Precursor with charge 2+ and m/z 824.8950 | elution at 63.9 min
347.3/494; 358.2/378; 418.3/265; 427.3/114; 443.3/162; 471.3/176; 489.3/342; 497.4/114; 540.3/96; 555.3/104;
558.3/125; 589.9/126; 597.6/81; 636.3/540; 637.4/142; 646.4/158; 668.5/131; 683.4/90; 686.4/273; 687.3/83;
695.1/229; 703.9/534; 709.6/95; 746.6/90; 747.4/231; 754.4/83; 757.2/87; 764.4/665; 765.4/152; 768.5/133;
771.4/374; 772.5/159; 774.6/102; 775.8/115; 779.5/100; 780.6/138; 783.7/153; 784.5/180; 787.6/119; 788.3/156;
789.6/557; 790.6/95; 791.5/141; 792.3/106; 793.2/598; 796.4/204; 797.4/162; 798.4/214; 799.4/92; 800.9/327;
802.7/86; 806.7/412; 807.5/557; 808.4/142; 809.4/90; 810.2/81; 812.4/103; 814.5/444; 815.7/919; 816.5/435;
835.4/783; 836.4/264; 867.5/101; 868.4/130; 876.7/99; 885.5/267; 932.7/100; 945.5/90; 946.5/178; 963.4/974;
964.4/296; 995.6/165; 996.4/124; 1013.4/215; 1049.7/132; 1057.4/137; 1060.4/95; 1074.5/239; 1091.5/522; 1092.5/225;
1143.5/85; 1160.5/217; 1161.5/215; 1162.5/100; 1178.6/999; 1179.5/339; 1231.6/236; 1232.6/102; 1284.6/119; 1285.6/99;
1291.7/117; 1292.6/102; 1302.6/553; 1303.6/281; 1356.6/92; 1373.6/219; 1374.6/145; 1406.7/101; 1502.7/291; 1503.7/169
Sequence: IEDLSQQAQM[Oxidation]AAAEK
Assignment confidence: 99%
Also possible: n/a
Modified residues: oxidation on M10
Elemental formula: C67H113N19O27S
Calculated monoisotopic mass: 1647.7774 Da
Explained intensity: 65%
Cleavages seen: 14 of 14
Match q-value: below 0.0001
Precursor neutral mass: 1647.775 Da
Peaks accounted for: 347.3 y3 | 358.2 b3 | 418.3 y4 or y8++ | 443.3 a4 | 471.3 b4 | 489.3 y5 | 540.3 b5-H2O | 558.3 b5 | 589.9 y11++ | 636.3 y6 | 637.4 y6 M+1 | 646.4 y12++ | 686.4 b6 | 687.3 b6 M+1 | 703.9 y13++ | 747.4 y7-NH3 | 764.4 y7 | 765.4 y7 M+1 | 768.5 y14++ | 796.4 b7-H2O | 814.5 b7 | 815.7 precursor-H2O++ | 835.4 y8 | 836.4 y8 M+1 | 867.5 b8-H2O | 868.4 b8-NH3 | 885.5 b8 | 945.5 y9-H2O | 946.5 y9-NH3 | 963.4 y9 | 964.4 y9 M+1 | 995.6 b9-H2O | 1013.4 b9 | 1074.5 y10-NH3 | 1091.5 y10 | 1092.5 y10 M+1 | 1143.5 b10-NH3 | 1160.5 b10 | 1178.6 y11 | 1179.5 y11 M+1 | 1231.6 b11 | 1232.6 b11 M+1 | 1284.6 b12-H2O | 1291.7 y12 | 1292.6 y12 M+1 | 1302.6 b12 | 1303.6 b12 M+1 | 1356.6 b13-NH3 | 1373.6 b13 | 1374.6 b13 M+1 | 1406.7 y13 | 1502.7 b14 | 1503.7 b14 M+1

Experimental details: Species: Magallana gigas. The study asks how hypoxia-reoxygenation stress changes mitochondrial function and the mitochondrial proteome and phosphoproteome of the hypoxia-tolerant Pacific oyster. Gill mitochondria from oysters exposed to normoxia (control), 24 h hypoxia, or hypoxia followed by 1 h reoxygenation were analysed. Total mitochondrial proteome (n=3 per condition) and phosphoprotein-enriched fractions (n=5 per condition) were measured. Conditions of this sample: material: gill mitochondria; extract: phosphoprotein-enriched mitochondrial proteins. The protein sample was treated with trypsin for digestion. Frag. method: CID. Fragments were measured at unit resolution, so match them within 0.5 m/z.